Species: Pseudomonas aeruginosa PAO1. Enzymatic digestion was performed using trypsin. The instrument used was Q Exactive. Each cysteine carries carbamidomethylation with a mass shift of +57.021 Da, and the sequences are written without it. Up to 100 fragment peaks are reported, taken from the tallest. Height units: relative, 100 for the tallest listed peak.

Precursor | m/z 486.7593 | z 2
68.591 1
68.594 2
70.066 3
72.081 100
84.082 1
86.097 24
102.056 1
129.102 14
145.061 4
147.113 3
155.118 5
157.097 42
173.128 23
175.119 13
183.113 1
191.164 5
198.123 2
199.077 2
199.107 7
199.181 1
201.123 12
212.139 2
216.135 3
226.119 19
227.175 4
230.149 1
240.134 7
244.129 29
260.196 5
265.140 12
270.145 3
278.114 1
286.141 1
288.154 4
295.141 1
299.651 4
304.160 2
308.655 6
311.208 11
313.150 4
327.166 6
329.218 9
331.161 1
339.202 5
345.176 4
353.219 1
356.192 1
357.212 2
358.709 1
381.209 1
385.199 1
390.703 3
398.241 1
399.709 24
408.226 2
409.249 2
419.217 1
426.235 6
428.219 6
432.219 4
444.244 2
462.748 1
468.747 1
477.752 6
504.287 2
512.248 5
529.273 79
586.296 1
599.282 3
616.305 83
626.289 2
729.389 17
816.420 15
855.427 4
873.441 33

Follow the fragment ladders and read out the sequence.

Precursor m/z = 486.7593, charge = 2+, neutral mass = 971.504 Da.

y ions, from the C-terminus, starting at water plus a proton (19.018):
y1 175.119: +156.101 = R
y2 304.160: +129.041 = E
y3 432.219: +128.059 = Q
y4 529.273: +97.054 = P
y5 616.305: +87.032 = S
y6 729.389: +113.084 = L/I
y7 816.420: +87.031 = S
y8 873.441: +57.021 = G
Step from the final y ion to the whole peptide (MH+): 99.07 = V

The b ladder begins at 1.007 (a proton) and is read from the N-terminus:
b(n) 157.097: +156.090 = a gap consistent with R, or G + V
b(n) 244.129: +87.032 = S
b(n) 357.212: +113.083 = L/I
b(n) 444.244: +87.032 = S

The matching peptide is VGSLSPQER; 971.504 Da is its calculated mass. The mass differences alone cannot distinguish L from I.

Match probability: 0.99
Peaks accounted for:
immonium P 70.066
immonium V 72.081
immonium L/I 86.097
immonium E 102.056
a(2) 129.102
GS internal 145.061
b(2) 157.097
SL-CO internal 173.128
y(1) 175.119
SL-H2O internal 183.113
SL internal 201.123
a(3) 216.135
b(3)-H2O 226.119
b(3) 244.129
y(4) 2+ 265.140
SLS-H2O internal 270.145
SLS internal 288.154
SPQ-H2O internal 295.141
y(5)-H2O 2+ 299.651
y(2) 304.160
y(5) 2+ 308.655
SPQ internal 313.150
a(4) 329.218
b(4)-H2O 339.202
GSLS internal 345.176
y(6)-H2O 2+ 356.192
b(4) 357.212
y(7)-H2O 2+ 399.709
b(5)-H2O 426.235
y(8)-H2O 2+ 428.219
y(3) 432.219
b(5) 444.244
parent-H2O 2+ 477.752
y(4)-NH3 512.248
y(4) 529.273
y(5)-NH3 599.282
y(5) 616.305
y(6) 729.389
y(7) 816.420
y(8)-H2O 855.427
y(8) 873.441